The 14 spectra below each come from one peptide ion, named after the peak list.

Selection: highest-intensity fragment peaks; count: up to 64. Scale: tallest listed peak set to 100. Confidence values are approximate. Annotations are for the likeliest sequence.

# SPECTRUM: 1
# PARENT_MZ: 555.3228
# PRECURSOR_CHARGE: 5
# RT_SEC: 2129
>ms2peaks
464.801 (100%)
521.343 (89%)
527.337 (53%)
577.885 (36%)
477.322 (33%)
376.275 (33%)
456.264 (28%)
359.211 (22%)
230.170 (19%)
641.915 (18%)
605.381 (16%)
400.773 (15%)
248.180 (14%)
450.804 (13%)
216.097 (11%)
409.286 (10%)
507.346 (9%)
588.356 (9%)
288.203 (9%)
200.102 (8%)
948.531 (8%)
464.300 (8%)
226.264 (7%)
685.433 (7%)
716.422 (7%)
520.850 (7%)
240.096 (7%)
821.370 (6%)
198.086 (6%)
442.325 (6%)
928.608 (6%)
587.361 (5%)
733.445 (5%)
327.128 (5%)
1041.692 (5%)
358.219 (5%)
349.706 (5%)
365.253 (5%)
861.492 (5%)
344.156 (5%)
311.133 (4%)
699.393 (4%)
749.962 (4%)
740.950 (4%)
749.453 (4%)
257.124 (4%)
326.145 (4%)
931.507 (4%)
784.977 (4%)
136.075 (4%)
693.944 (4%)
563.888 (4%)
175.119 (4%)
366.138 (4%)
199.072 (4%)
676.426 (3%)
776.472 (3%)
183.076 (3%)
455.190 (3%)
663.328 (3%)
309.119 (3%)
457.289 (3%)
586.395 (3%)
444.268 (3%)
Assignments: 376.275 is y1 +K[TMT6plex], 477.322 is y2 +T, 605.381 is y3 +Q, 733.445 is y4 +Q, 861.492 is y6 +GA, 948.531 is y7 +S, 365.253 is b3^2 +[TMT6plex]-K[TMT6plex]AA, 400.773 is b4^2 +A, 464.801 is b5^2 +Q, 521.343 is b6^2 +L, 577.885 is b7^2 +L, 641.915 is b8^2 +Q, 685.433 is b9^2 +S, 749.453 is b10^2 +Q, 784.977 is b11^2 +A, 588.356 is y3-NH3, 358.219 is y4-H2O^2, 931.507 is y7-NH3, 676.426 is b9-H2O^2, 740.950 is b10-NH3^2, 776.472 is b11-NH3^2, 198.086 is int(QS-H2O), 200.102 is int(AQ), 216.097 is int(QS), 257.124 is int(QQ), 326.145 is int(QSQ-H2O), 344.156 is int(QSQ), 230.170 is cleaved tag
Best hit: [TMT6plex]-K[TMT6plex]AAAQLLQSQAQQSGAQQTK[TMT6plex]
Est. probability: 0.99
Backbone bonds with an ion: 15 of 19
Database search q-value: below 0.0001

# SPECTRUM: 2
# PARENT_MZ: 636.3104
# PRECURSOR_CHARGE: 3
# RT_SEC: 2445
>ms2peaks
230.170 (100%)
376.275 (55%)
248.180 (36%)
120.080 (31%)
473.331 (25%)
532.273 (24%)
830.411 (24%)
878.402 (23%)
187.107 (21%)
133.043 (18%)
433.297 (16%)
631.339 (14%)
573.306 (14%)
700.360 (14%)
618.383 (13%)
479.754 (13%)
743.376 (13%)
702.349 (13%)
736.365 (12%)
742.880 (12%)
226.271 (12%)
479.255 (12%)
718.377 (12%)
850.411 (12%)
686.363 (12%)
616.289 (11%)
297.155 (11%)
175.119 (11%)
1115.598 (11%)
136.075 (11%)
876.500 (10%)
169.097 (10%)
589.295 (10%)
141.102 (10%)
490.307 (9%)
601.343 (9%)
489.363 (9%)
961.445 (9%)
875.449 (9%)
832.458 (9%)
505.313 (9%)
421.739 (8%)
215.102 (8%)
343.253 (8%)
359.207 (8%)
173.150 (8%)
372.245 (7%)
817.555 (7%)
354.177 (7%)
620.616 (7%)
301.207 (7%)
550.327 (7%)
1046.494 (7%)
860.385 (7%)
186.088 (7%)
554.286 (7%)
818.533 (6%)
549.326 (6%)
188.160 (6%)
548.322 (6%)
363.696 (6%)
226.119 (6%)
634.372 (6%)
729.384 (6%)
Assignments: 301.207 is b1 +[TMT6plex]-A, 372.245 is b2 +A, 532.273 is b3 +C[Carbamidomethyl], 631.339 is b4 +V, 718.377 is b5 +S, 878.402 is b6 +C[Carbamidomethyl], 1046.494 is b8 +PA, 700.360 is b5-H2O, 860.385 is b6-H2O, 850.411 is a6, 133.043 is immonium C(cam), 230.170 is cleaved tag
Best hit: [TMT6plex]-AAC[Carbamidomethyl]VSC[Carbamidomethyl]PAQGVSSVDVA
Est. probability: 0.90
Backbone bonds with an ion: 7 of 16
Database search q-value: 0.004

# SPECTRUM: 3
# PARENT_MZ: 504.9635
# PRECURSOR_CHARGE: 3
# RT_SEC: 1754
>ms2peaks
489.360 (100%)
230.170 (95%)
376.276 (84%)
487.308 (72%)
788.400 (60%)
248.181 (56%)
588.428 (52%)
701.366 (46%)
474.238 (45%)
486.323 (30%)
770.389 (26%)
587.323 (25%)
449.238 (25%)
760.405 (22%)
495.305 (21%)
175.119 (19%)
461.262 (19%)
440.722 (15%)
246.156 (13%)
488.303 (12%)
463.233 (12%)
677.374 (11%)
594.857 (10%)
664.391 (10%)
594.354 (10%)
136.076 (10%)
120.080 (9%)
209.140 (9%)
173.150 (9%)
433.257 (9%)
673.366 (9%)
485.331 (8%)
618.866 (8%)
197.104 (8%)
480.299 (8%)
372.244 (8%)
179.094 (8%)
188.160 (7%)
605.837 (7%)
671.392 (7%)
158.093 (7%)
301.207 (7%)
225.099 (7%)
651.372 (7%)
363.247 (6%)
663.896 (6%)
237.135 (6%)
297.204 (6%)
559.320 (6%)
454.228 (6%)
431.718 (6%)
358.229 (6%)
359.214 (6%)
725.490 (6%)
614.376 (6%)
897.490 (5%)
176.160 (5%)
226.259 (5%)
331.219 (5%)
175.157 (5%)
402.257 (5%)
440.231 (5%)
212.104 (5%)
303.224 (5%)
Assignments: 376.276 is y1 +K[TMT6plex], 489.360 is y2 +I, 588.428 is y3 +V, 725.490 is y4 +H, 363.247 is y4^2, 359.214 is b1 +[TMT6plex]-E, 474.238 is b2 +D, 587.323 is b3 +I, 701.366 is b4 +N, 788.400 is b5 +S, 463.233 is b6^2 +H, 770.389 is b5-H2O, 454.228 is b6-H2O^2, 331.219 is a1, 760.405 is a5, 197.104 is int(SH-CO), 209.140 is int(HV-CO), 225.099 is int(SH), 237.135 is int(HV), 230.170 is cleaved tag
Best hit: [TMT6plex]-EDINSHVIK[TMT6plex]
Est. probability: 0.99
Backbone bonds with an ion: 8 of 8
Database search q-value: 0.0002

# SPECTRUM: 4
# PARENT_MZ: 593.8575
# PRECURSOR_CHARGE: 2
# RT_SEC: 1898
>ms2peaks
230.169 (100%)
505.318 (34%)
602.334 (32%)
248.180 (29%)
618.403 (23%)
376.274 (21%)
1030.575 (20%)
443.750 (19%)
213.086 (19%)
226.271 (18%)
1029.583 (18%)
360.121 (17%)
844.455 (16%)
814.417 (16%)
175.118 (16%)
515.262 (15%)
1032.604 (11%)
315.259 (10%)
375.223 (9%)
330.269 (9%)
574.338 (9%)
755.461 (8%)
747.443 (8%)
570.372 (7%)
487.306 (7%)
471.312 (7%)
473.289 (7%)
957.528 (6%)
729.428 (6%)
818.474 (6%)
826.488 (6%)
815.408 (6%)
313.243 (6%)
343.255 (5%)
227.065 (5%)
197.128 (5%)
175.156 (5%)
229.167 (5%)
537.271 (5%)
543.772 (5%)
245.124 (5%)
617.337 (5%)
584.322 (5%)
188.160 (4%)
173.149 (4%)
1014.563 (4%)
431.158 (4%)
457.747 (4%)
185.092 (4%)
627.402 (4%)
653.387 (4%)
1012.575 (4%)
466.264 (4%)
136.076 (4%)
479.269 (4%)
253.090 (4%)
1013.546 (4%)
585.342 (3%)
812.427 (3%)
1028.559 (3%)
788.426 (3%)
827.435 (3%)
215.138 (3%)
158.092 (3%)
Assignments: 175.118 is y1 +R, 617.337 is y6, 844.455 is y9 +GAV, 343.255 is b1 +[TMT6plex]-I, 471.312 is b3 +GA, 570.372 is b4 +V, 627.402 is b5 +G, 755.461 is b6 +Q, 826.488 is b7 +A, 158.092 is y1-NH3, 245.124 is y2-NH3, 827.435 is y9-NH3, 315.259 is a1, 585.342 is precursor-NH3^2, 230.169 is cleaved tag
Best hit: [TMT6plex]-IGAVGQAVSR
Est. probability: 0.90
Backbone bonds with an ion: 7 of 9
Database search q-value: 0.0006

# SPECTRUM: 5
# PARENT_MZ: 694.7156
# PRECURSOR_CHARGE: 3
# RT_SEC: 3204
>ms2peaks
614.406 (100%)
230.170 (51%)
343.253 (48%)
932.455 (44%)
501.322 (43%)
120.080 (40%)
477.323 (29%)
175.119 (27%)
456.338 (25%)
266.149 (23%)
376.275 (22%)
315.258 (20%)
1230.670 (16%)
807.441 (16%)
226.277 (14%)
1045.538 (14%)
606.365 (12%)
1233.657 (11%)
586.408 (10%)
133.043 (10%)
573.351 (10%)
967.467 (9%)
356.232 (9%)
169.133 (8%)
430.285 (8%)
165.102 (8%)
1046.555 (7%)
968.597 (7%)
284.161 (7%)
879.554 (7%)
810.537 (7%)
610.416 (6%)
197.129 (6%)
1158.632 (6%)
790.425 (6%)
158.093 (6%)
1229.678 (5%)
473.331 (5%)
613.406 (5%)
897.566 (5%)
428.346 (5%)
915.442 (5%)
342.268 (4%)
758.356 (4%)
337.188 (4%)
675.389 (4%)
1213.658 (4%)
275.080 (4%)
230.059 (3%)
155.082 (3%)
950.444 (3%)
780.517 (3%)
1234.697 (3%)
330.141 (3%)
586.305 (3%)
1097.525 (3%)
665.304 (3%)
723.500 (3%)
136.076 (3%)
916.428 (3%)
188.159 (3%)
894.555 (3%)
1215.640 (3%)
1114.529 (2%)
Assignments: 376.275 is y1 +K[TMT6plex], 477.323 is y2 +T, 606.365 is y3 +E, 807.441 is y5 +NS, 967.467 is y6 +C[Carbamidomethyl], 1114.529 is y7 +F, 343.253 is b1 +[TMT6plex]-L, 430.285 is b2 +S, 501.322 is b3 +A, 614.406 is b4 +I, 897.566 is b7 +PVS, 968.597 is b8 +A, 675.389 is y4-H2O, 950.444 is y6-NH3, 879.554 is b7-H2O, 315.258 is a1, 473.331 is a3, 586.408 is a4, 169.133 is int(PV-CO), 197.129 is int(PV), 266.149 is int(PVS-H2O), 275.080 is int(C[Carbamidomethyl]N), 284.161 is int(PVS), 120.080 is immonium F, 133.043 is immonium C(cam), 230.170 is cleaved tag
Best hit: [TMT6plex]-LSAIPVSAFC[Carbamidomethyl]NSETK[TMT6plex]
Est. probability: 0.99
Backbone bonds with an ion: 11 of 14
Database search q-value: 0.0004

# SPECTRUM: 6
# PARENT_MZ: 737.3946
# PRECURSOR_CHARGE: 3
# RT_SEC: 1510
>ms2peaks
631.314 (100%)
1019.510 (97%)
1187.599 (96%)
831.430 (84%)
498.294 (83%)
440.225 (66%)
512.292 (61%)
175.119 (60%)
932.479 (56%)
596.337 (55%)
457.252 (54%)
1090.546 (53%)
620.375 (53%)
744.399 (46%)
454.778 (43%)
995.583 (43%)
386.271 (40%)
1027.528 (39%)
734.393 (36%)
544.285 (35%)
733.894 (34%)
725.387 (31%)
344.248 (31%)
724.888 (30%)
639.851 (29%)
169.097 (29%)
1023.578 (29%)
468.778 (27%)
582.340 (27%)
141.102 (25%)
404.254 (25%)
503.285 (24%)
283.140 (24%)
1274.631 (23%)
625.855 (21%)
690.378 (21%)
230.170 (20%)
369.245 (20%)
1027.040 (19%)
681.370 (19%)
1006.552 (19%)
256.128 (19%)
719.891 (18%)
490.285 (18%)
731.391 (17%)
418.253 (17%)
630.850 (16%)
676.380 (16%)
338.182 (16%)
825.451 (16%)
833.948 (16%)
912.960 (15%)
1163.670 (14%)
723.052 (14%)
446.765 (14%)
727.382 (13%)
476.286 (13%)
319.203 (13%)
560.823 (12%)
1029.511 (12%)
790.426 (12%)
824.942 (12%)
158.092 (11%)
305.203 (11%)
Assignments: 175.119 is y1 +R, 457.252 is y4 +PGQ, 544.285 is y5 +S, 631.314 is y6 +S, 744.399 is y7 +L, 831.430 is y8 +S, 932.479 is y9 +T, 1019.510 is y10 +S, 1090.546 is y11 +A, 1187.599 is y12 +P, 1274.631 is y13 +S, 912.960 is y19^2, 386.271 is b1 +[TMT6plex]-R, 319.203 is b4^2 +PPG, 418.253 is b6^2 +PT, 468.778 is b7^2 +T, 1023.578 is b8 +S, 512.292 is b8^2, 560.823 is b9^2 +P, 596.337 is b10^2 +A, 639.851 is b11^2 +S, 690.378 is b12^2 +T, 733.894 is b13^2 +S, 833.948 is b15^2 +LS, 158.092 is y1-NH3, 440.225 is y4-NH3, 620.375 is b4-NH3, 1006.552 is b8-NH3, 503.285 is b8-H2O^2, 630.850 is b11-H2O^2, 681.370 is b12-H2O^2, 724.888 is b13-H2O^2, 824.942 is b15-H2O^2, 995.583 is a8, 731.391 is precursor-H2O^3, 141.102 is int(PA-CO), 169.097 is int(PA), 256.128 is int(GPT), 283.140 is int(PGQ), 230.170 is cleaved tag, 725.387 is b13-H2O^2 13C, 734.393 is b13^2 13C
Best hit: [TMT6plex]-RPPGPTTSPASTSLSSPGQR
Est. probability: 0.99
Backbone bonds with an ion: 14 of 19
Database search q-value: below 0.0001

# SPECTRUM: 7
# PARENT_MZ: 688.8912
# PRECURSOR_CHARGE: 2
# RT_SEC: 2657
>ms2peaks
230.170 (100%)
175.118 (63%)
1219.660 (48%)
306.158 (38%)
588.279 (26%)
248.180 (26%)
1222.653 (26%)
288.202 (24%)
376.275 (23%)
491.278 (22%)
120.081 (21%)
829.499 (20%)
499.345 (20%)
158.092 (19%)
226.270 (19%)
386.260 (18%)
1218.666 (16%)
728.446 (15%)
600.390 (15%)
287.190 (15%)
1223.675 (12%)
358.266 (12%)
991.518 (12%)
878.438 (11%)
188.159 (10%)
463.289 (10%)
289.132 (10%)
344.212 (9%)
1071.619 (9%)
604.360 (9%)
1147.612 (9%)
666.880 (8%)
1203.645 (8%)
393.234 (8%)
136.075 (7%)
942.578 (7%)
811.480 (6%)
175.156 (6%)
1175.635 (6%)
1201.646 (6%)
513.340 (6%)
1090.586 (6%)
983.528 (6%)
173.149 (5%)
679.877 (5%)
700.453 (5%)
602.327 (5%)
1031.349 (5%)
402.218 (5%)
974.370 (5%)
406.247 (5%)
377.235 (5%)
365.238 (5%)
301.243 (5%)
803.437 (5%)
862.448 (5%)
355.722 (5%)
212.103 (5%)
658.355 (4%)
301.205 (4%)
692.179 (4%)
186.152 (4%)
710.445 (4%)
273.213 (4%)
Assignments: 175.118 is y1 +R, 306.158 is y2 +M, 878.438 is y7, 991.518 is y8 +L, 1090.586 is y9 +V, 287.190 is b1 +[TMT6plex]-G, 386.260 is b2 +V, 499.345 is b3 +L, 600.390 is b4 +T, 728.446 is b5 +Q, 829.499 is b6 +T, 942.578 is b7 +L, 1071.619 is b8 +E, 158.092 is y1-NH3, 289.132 is y2-NH3, 811.480 is b6-H2O, 358.266 is a2, 700.453 is a5, 679.877 is precursor-H2O^2, 230.170 is cleaved tag
Best hit: [TMT6plex]-GVLTQTLEMR
Est. probability: 0.99
Backbone bonds with an ion: 9 of 9
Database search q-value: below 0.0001

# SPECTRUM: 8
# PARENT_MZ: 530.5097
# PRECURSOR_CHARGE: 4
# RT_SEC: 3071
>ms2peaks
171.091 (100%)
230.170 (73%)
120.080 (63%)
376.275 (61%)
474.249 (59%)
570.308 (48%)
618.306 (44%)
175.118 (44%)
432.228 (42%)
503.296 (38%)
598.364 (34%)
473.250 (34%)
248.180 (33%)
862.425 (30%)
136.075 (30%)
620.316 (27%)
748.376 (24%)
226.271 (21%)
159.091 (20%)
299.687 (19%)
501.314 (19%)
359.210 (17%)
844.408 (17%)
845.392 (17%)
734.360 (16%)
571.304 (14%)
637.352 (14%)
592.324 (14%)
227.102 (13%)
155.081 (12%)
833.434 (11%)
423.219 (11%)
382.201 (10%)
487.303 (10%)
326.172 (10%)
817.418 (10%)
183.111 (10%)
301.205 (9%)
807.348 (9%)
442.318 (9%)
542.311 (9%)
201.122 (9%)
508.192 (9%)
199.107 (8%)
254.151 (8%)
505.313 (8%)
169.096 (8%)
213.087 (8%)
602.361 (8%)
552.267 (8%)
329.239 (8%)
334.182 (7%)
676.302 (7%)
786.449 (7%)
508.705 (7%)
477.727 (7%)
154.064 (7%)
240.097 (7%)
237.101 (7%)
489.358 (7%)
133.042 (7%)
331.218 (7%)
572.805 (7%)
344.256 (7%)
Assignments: 175.118 is y1 +R, 474.249 is y4 +PAM, 676.302 is y6 +SD, 807.348 is y7 +M, 301.205 is b1 +[TMT6plex]-A, 618.306 is b4 +MAD, 844.408 is b6 +PE, 230.170 is cleaved tag
Best hit: [TMT6plex]-AMADPEVQQIMSDPAMR
Est. probability: 0.90
Backbone bonds with an ion: 7 of 16
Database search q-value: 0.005

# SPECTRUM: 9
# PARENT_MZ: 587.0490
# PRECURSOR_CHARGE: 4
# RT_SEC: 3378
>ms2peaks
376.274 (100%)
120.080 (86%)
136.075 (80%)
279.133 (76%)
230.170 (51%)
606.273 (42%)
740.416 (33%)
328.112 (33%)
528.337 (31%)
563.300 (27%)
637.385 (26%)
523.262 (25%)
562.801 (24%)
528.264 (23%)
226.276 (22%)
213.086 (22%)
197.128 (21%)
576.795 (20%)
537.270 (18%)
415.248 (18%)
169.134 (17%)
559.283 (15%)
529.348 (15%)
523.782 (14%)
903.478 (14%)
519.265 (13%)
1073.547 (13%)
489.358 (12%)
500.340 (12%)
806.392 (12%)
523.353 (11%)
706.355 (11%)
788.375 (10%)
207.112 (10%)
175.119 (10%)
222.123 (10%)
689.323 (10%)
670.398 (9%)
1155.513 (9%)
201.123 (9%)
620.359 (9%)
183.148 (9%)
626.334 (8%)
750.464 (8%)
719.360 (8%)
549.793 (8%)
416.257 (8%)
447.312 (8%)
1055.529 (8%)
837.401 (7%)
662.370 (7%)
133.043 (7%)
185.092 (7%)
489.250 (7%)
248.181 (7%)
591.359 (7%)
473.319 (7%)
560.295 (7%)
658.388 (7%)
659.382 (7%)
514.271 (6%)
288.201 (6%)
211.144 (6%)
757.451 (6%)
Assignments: 376.274 is y1 +K[TMT6plex], 637.385 is y3 +NF, 750.464 is y4 +L, 606.273 is b3 +[TMT6plex]-TC[Carbamidomethyl]D, 719.360 is b4 +I, 806.392 is b5 +S, 1155.513 is b8 +FSD, 620.359 is y3-NH3, 788.375 is b5-H2O, 328.112 is int(DPD), 120.080 is immonium F, 133.043 is immonium C(cam), 230.170 is cleaved tag
Best hit: [TMT6plex]-TC[Carbamidomethyl]DISFSDPDDLLNFK[TMT6plex]
Est. probability: 0.99
Backbone bonds with an ion: 7 of 15
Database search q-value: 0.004

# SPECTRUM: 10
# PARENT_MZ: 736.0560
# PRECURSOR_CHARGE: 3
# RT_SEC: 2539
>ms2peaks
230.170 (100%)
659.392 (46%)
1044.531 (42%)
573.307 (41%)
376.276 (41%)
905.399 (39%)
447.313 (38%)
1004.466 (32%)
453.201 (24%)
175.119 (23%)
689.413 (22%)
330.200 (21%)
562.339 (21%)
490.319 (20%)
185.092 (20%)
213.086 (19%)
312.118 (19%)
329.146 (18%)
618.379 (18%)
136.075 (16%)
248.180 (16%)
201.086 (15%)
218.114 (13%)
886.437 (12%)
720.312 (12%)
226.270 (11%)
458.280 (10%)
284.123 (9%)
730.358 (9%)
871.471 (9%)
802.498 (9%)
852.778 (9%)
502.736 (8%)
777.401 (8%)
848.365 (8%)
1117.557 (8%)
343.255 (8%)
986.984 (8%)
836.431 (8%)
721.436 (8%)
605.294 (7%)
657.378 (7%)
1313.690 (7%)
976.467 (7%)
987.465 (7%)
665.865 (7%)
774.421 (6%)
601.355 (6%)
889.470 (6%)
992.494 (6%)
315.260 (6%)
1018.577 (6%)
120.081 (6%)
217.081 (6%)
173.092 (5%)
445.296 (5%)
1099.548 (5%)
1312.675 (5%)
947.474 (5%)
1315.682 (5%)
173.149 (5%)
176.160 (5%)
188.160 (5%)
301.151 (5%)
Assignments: 376.276 is y1 +K[TMT6plex], 490.319 is y2 +N, 618.379 is y3 +Q, 689.413 is y4 +A, 802.498 is y5 +L, 1018.577 is y7 +SE, 605.294 is b3 +[TMT6plex]-C[Carbamidomethyl]SQ, 720.312 is b4 +D, 848.365 is b5 +Q, 905.399 is b6 +G, 1004.466 is b7 +V, 1117.557 is b8 +L, 601.355 is y3-NH3, 1099.548 is b8-H2O, 976.467 is a7, 230.170 is cleaved tag
Best hit: [TMT6plex]-C[Carbamidomethyl]SQDQGVLASELAQNK[TMT6plex]
Est. probability: 0.99
Backbone bonds with an ion: 12 of 15
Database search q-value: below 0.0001

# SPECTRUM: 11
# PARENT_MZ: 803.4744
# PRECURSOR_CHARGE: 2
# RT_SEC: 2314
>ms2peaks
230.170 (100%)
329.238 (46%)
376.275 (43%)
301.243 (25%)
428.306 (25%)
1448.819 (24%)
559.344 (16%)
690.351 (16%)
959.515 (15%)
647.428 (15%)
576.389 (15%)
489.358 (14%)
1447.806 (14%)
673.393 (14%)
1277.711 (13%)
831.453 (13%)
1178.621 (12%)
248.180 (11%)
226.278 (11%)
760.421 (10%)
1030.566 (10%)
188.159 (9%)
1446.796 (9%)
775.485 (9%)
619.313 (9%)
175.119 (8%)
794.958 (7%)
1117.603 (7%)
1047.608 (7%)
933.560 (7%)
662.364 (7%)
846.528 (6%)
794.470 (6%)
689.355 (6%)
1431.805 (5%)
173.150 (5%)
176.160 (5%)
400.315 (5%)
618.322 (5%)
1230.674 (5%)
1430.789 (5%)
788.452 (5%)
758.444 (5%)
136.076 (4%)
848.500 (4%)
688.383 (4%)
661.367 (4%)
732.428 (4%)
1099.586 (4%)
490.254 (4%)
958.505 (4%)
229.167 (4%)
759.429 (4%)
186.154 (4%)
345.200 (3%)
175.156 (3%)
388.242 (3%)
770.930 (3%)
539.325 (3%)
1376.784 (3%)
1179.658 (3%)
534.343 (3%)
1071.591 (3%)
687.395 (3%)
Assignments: 376.275 is y1 +K[TMT6plex], 489.358 is y2 +I, 576.389 is y3 +S, 647.428 is y4 +A, 775.485 is y5 +Q, 388.242 is y5^2, 846.528 is y6 +A, 933.560 is y7 +S, 1047.608 is y8 +N, 1178.621 is y9 +M, 1277.711 is y10 +V, 329.238 is b1 +[TMT6plex]-V, 428.306 is b2 +V, 559.344 is b3 +M, 673.393 is b4 +N, 760.421 is b5 +S, 831.453 is b6 +A, 959.515 is b7 +Q, 1030.566 is b8 +A, 1117.603 is b9 +S, 1230.674 is b10 +I, 1099.586 is b9-H2O, 301.243 is a1, 400.315 is a2, 732.428 is a5, 794.470 is precursor-H2O^2, 794.958 is precursor-NH3^2, 230.170 is cleaved tag
Best hit: [TMT6plex]-VVMNSAQASIK[TMT6plex]
Est. probability: 0.99
Backbone bonds with an ion: 10 of 10
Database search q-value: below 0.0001

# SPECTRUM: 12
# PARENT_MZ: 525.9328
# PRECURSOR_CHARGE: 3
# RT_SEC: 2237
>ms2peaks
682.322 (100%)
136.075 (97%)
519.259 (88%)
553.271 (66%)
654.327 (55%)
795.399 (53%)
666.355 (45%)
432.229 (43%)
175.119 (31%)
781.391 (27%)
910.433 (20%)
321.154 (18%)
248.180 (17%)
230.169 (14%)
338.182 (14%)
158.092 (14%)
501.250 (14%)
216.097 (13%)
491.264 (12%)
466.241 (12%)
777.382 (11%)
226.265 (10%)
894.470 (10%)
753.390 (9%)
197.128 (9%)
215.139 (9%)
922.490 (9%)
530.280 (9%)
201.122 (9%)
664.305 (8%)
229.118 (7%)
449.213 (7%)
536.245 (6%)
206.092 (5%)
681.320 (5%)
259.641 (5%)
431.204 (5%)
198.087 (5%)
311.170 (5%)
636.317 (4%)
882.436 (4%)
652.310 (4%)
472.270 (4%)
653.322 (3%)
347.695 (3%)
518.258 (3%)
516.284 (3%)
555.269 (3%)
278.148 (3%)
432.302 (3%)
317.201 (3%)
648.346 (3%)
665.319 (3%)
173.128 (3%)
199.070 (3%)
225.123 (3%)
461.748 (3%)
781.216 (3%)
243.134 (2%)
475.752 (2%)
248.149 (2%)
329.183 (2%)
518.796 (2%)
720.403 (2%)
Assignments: 175.119 is y1 +R, 338.182 is y2 +Y, 466.241 is y3 +Q, 553.271 is y4 +S, 666.355 is y5 +L, 795.399 is y6 +E, 894.470 is y7 +V, 317.201 is b1 +[TMT6plex]-S, 432.229 is b2 +D, 519.259 is b3 +S, 682.322 is b4 +Y, 781.391 is b5 +V, 910.433 is b6 +E, 158.092 is y1-NH3, 321.154 is y2-NH3, 449.213 is y3-NH3, 536.245 is y4-NH3, 648.346 is y5-H2O, 777.382 is y6-H2O, 501.250 is b3-H2O, 664.305 is b4-H2O, 491.264 is a3, 654.327 is a4, 882.436 is a6, 173.128 is int(LS-CO), 198.087 is int(SQ-H2O), 201.122 is int(LS), 215.139 is int(EL-CO), 216.097 is int(SQ), 225.123 is int(EL-H2O), 229.118 is int(VE), 243.134 is int(EL), 311.170 is int(LSQ-H2O), 329.183 is int(LSQ), 136.075 is immonium Y, 230.169 is cleaved tag
Best hit: [TMT6plex]-SDSYVELSQYR
Est. probability: 0.99
Backbone bonds with an ion: 10 of 10
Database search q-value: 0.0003

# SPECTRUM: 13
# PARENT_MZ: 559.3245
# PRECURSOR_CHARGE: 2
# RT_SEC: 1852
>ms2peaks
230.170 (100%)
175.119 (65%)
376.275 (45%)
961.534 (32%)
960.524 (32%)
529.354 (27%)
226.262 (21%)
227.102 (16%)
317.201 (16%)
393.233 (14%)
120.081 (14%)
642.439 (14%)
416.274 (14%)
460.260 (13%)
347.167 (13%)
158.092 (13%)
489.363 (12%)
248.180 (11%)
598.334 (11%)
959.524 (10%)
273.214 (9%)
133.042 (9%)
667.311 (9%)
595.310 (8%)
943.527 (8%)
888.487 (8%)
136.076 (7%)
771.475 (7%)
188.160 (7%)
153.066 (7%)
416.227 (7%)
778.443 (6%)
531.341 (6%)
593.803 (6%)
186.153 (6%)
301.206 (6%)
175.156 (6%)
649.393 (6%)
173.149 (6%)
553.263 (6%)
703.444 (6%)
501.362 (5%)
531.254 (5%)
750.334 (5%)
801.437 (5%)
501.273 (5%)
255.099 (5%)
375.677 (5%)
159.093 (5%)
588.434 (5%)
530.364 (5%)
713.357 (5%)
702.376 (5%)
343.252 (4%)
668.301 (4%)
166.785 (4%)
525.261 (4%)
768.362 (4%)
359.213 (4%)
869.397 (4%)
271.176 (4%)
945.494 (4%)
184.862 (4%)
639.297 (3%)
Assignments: 175.119 is y1 +R, 347.167 is y3 +GD, 702.376 is y6 +ILE, 801.437 is y7 +V, 317.201 is b1 +[TMT6plex]-S, 416.274 is b2 +V, 529.354 is b3 +I, 642.439 is b4 +L, 771.475 is b5 +E, 943.527 is b7 +GD, 158.092 is y1-NH3, 501.362 is a3, 230.170 is cleaved tag
Best hit: [TMT6plex]-SVILEGDR
Est. probability: 0.98
Backbone bonds with an ion: 6 of 7
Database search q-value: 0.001

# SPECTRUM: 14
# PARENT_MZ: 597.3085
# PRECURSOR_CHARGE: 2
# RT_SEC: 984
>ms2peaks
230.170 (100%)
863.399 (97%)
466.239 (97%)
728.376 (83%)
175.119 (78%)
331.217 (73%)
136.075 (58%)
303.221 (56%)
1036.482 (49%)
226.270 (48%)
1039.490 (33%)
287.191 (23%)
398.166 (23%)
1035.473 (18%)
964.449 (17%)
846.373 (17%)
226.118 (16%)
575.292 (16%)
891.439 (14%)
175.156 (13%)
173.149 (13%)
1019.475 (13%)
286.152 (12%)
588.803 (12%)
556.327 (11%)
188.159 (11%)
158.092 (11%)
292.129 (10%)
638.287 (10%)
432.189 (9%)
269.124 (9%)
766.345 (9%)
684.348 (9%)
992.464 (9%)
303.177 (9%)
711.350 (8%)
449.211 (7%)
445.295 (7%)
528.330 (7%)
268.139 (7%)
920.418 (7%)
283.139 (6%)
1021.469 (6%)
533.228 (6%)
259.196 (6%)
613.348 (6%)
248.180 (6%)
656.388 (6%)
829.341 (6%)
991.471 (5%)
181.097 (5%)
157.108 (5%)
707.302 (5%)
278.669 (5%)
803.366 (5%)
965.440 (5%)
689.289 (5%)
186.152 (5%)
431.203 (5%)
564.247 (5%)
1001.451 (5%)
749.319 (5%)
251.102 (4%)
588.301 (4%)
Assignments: 175.119 is y1 +R, 303.177 is y2 +Q, 466.239 is y3 +Y, 638.287 is y5 +GD, 766.345 is y6 +Q, 863.399 is y7 +P, 331.217 is b1 +[TMT6plex]-T, 556.327 is b3 +PQ, 613.348 is b4 +G, 728.376 is b5 +D, 891.439 is b6 +Y, 157.108 is y1-H2O, 158.092 is y1-NH3, 286.152 is y2-NH3, 449.211 is y3-NH3, 749.319 is y6-NH3, 846.373 is y7-NH3, 711.350 is b5-NH3, 303.221 is a1, 528.330 is a3, 588.301 is precursor-H2O^2, 226.118 is int(PQ), 283.139 is int(PQG), 292.129 is int(YQ), 398.166 is int(PQGD), 689.289 is int(PQGDYQ), 136.075 is immonium Y, 230.170 is cleaved tag
Best hit: [TMT6plex]-TPQGDYQR
Est. probability: 0.99
Backbone bonds with an ion: 7 of 7
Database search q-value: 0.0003

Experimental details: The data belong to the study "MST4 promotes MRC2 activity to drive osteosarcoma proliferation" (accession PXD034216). Species sampled: Homo sapiens. Sample details: strain: SaOS-2; material: osteosarcoma cells; tmt mix: MST4 overexpression and empty vector control, three replicates each. Enzyme: trypsin. Instrument = Orbitrap Fusion; fragmentation = HCD.